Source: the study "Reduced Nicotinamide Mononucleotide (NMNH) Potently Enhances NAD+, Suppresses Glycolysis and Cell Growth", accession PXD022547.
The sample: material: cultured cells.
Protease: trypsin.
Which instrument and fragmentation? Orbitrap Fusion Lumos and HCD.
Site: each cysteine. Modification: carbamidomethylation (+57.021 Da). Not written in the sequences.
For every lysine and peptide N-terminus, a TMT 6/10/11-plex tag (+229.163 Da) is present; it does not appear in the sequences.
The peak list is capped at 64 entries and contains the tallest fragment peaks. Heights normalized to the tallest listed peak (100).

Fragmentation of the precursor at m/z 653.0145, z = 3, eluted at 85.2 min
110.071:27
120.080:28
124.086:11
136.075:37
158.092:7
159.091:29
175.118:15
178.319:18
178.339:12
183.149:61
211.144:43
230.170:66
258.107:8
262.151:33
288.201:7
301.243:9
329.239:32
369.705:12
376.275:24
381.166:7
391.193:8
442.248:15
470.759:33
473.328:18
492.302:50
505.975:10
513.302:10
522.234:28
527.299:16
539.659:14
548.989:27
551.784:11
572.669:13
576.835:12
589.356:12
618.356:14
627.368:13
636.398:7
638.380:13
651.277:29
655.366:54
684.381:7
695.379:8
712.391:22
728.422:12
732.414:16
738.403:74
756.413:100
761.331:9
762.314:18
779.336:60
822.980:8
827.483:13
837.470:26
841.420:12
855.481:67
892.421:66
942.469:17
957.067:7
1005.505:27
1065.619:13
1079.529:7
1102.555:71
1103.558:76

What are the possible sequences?
VYYTVPLIQEMESR 99%

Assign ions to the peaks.
175.118  y1
262.151  y2
391.193  y3
522.234  y4
651.277  y5
779.336  y6
892.421  y7
1005.505  y8
1102.555  y9
551.784  y9^2
329.239  b1
492.302  b2
655.366  b3
756.413  b4
855.481  b5
1065.619  b7
158.092  y1-NH3
761.331  y6-H2O
762.314  y6-NH3
381.166  y6-H2O^2
738.403  b4-H2O
837.470  b5-H2O
301.243  a1
627.368  a3
728.422  a4
827.483  a5
183.149  int. PL-CO
211.144  int. PL
258.107  int. QE
136.075  Y immonium
230.170  whole tag
1103.558  y9 iso1